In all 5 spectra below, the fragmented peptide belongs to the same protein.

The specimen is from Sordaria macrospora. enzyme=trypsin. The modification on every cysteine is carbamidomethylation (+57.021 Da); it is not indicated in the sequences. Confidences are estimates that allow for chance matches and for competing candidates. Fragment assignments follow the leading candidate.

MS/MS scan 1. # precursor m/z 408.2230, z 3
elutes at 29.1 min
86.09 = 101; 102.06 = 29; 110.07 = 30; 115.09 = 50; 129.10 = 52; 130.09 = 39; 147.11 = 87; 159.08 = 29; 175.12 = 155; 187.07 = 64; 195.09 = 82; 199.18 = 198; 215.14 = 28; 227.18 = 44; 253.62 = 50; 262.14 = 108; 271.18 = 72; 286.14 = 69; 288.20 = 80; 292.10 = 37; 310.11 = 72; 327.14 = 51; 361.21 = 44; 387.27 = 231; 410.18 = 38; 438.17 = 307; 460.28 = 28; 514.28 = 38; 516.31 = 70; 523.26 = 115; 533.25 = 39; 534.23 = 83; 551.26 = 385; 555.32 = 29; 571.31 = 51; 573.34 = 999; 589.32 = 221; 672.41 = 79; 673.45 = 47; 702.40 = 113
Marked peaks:
y1 175.12
y2 288.20
y3 387.27
y4 516.31
y5 573.34
y6 672.41
b2 195.09
b3 310.11
b4 438.17
b5 551.26
y2-NH3 271.18
b3-H2O 292.10
b5-H2O 533.25
b5-NH3 534.23
a4 410.18
a5 523.26
internal-GE-CO 159.08
internal-GE 187.07
internal-VGE 286.14
E immonium 102.06
H immonium 110.07
Match: GHDQLVGEVIR
Assignment confidence: 99%

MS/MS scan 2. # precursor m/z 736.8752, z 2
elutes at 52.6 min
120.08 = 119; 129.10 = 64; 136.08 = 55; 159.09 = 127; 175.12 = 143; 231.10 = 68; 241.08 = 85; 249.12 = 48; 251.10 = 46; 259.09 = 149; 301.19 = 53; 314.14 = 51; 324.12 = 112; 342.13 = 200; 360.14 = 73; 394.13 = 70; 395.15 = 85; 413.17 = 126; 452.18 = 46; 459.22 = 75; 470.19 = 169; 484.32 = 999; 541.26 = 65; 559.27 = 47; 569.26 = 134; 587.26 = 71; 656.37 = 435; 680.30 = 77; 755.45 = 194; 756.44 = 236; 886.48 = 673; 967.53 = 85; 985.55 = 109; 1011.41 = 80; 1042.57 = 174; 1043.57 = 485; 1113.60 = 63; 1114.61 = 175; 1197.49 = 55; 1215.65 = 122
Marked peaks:
y1 175.12
y4 484.32
y6 656.37
y7 755.45
y8 886.48
y9 985.55
y10 1042.57
y11 1113.60
b2 259.09
b3 360.14
b6 587.26
y9-H2O 967.53
b2-H2O 241.08
b3-H2O 342.13
b4-H2O 413.17
b5-H2O 470.19
b6-H2O 569.26
a2 231.10
a6 559.27
Match: EETAGVMVGDPVLR
Assignment confidence: 99%

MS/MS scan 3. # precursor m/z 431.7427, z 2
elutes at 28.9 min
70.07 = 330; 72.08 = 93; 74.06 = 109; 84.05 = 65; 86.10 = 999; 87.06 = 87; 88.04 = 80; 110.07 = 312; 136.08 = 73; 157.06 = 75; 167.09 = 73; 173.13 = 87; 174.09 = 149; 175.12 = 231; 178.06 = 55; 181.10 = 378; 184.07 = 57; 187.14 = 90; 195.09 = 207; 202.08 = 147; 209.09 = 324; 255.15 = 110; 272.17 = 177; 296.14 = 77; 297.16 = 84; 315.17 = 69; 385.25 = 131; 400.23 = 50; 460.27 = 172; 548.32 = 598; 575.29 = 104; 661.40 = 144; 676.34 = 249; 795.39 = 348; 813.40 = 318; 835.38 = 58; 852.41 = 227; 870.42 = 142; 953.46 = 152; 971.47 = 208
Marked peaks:
y1 175.12
y2 272.17
y3 385.25
y4 548.32
y5 661.40
b2 202.08
b3 315.17
y2-NH3 255.15
b2-H2O 184.07
b3-H2O 297.16
a1 87.06
a2 174.09
P immonium 70.07
L/I immonium 86.10
Y immonium 136.08
Match: NSIYIPR
Assignment confidence: 99%

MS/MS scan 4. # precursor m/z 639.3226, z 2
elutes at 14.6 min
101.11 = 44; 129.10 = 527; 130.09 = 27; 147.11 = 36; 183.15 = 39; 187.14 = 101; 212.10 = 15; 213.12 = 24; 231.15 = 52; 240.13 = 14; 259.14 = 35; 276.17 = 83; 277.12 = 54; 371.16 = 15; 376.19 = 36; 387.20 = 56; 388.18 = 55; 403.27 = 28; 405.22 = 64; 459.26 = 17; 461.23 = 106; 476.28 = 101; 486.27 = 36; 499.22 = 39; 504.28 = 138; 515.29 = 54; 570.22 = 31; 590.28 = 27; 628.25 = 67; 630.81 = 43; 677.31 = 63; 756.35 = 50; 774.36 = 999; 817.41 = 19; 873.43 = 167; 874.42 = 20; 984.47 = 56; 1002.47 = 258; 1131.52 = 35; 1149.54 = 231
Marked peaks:
y1 147.11
y4 461.23
y5 590.28
y6 677.31
y7 774.36
y8 873.43
y10 1149.54
b2 276.17
b3 405.22
b4 504.28
b7 817.41
b8 874.42
b9 1002.47
b10 1131.52
y1-H2O 129.10
y1-NH3 130.09
y7-H2O 756.35
b2-NH3 259.14
b3-H2O 387.20
b3-NH3 388.18
b4-H2O 486.27
b9-H2O 984.47
a1 101.11
a4 476.28
precursor-NH3 2+ 630.81
internal-FE 277.12
internal-PSEG 371.16
internal-FEV 376.19
internal-PSEGQ 499.22
internal-PSEGQE 628.25
Match: KFEVPSEGQEK
Assignment confidence: 99%

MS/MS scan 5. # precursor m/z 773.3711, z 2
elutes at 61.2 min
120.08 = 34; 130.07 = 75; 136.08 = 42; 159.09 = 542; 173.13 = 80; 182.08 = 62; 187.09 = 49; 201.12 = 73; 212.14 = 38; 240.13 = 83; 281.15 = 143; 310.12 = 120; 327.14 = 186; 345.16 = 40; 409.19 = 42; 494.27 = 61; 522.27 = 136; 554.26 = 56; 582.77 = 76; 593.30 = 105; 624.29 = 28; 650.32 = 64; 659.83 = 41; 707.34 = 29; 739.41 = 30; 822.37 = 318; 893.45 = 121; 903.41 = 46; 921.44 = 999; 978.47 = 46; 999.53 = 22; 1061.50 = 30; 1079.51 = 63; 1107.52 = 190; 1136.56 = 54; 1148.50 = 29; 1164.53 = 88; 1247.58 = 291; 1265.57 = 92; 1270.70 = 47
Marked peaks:
y1 182.08
y2 281.15
b4 409.19
b5 522.27
b6 593.30
b7 650.32
b8 707.34
b9 822.37
b10 921.44
b11 1107.52
b11 2+ 554.26
b12 1164.53
b12 2+ 582.77
b13 1265.57
b13-H2O 1247.58
b13-H2O 2+ 624.29
internal-TV-CO 173.13
internal-TV 201.12
internal-WGT-H2O 327.14
internal-WGT 345.16
Y immonium 136.08
W immonium 159.09
Match: VGDHIAGGDVWGTVY
Assignment confidence: 99%

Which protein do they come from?
V-type proton ATPase catalytic subunit A (SMACR_07533, A0A8S8ZUJ3).

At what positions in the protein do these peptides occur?
GHDQLVGEVIR (266-276), EETAGVMVGDPVLR (288-301), NSIYIPR (334-340), VGDHIAGGDVWGTVY (361-375), KFEVPSEGQEK (798-808).

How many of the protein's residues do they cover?
Coverage: 58 of 830 residues, 7%.